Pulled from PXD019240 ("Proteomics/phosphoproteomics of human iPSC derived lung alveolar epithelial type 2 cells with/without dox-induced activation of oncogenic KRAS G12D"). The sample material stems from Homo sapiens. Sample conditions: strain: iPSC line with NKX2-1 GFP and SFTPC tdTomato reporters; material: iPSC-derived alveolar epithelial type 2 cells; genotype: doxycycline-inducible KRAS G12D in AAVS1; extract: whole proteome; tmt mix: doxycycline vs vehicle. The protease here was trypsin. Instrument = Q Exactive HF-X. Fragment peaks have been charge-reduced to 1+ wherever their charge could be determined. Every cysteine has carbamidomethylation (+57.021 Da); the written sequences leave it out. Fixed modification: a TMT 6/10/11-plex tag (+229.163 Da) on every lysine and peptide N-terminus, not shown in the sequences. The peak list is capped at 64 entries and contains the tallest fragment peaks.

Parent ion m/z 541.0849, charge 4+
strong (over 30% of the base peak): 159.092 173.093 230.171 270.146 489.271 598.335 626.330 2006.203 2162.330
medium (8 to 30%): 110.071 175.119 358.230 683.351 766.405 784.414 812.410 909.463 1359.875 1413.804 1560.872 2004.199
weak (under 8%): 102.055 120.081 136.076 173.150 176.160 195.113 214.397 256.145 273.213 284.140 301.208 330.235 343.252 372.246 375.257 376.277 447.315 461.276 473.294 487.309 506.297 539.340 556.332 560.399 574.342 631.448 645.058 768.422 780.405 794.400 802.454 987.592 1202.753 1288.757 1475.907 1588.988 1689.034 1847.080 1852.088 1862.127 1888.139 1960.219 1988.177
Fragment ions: 175.12 (y1), 631.45 (y3), 1359.88 (y7), 1689.03 (y10), 301.21 (b1), 372.25 (b2), 473.29 (b3), 574.34 (b4), 802.45 (b6), 1288.76 (b8), 1888.14 (b11), 556.33 (b4-H2O), 273.21 (a1), 102.06 (immonium E), 230.17 (cleaved tag)
Interpretation: AATTLDEKIEKVR 0.90
Mods: only the fixed ones; Chemical formula: C87[13C]12H172N21[15N]3O28; Theoretical neutral mass: 2160.3087 Da; Matched intensity: 13%; Bonds covered: 9 of 12; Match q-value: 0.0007; Species: Homo sapiens; Precursor neutral mass: 2160.310 Da; Order taken from the database: L5-D6, E7-K8, I9-E10